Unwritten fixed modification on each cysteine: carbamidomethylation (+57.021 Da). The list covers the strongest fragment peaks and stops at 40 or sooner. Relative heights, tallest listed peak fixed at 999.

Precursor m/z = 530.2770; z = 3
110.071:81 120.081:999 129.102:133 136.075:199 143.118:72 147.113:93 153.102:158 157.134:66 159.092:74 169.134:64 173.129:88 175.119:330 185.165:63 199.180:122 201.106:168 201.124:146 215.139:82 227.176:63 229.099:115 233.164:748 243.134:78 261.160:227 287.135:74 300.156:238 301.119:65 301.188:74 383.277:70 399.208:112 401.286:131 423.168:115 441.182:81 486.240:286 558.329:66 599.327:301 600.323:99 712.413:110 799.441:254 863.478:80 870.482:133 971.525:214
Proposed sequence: FLEPMTASILSSHR
Certainty: 99%
Mods: none
Theoretical neutral mass: 1587.8079 Da
Mass error: +0.8 ppm
Bond coverage: 10 of 13
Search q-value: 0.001
Order not shown by the fragments: F1-L2, P4-M5, S12-H13
Interpreted peaks: 175.119: y1+, 399.208: y3+, 486.240: y4+, 599.327: y5+, 712.413: y6+, 799.441: y7+, 870.482: y8+, 971.525: y9+, 600.323: y11++, 261.160: b2+, 233.164: a2+, 173.129: SI-CO internal, 199.180: IL-CO internal, 201.106: PM-CO internal, 201.124: SI internal, 215.139: LE-CO internal, 227.176: IL internal, 229.099: PM internal, 243.134: LE internal, 110.071: Imm-H, 120.081: Imm-F

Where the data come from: This sample is of Phormidium sp. OSCR origin. Experimental condition: material: cell pellet; treatment: 13C-bicarbonate (2% 13C); setting: stirred photobioreactor, 16:8 h light:dark. The digest was prepared with trypsin. Acquired on Q Exactive with HCD.